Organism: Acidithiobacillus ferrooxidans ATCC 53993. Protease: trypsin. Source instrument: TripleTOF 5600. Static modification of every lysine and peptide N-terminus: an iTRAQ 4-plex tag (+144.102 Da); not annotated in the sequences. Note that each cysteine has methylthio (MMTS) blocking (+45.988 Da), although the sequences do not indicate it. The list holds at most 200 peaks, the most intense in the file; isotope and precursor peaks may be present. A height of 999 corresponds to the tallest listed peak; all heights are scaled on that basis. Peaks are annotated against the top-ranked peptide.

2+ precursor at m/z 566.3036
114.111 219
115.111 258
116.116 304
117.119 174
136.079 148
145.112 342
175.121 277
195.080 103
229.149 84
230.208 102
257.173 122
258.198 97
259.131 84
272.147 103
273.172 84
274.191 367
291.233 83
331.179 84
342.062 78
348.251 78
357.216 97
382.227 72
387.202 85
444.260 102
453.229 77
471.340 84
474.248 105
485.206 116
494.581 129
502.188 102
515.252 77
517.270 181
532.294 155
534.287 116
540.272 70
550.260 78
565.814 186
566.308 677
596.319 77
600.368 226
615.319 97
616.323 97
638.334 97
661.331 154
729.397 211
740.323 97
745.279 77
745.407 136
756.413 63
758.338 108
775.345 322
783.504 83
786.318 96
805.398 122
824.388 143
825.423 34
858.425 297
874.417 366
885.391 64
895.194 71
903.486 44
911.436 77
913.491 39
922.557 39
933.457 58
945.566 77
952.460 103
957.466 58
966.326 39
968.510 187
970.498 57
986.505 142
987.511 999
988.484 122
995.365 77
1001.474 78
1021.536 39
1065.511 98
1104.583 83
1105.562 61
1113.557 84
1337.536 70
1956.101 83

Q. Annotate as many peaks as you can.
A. reporter ion = 114.111; reporter ion = 115.111; reporter ion = 116.116; reporter ion = 117.119; tag ion = 145.112; y(1) = 175.121; b(1) = 258.198; y(2) = 274.191; y(4)-NH3 = 515.252; y(5) = 661.331; b(5) = 729.397; y(6)-NH3 = 758.338; y(6) = 775.345; b(6) = 858.425; y(7) = 874.417

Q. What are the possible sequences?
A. LVNEEEVR
Reliability: 95%
Alternatives: none in contention

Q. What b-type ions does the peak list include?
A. b1, b5 and b6.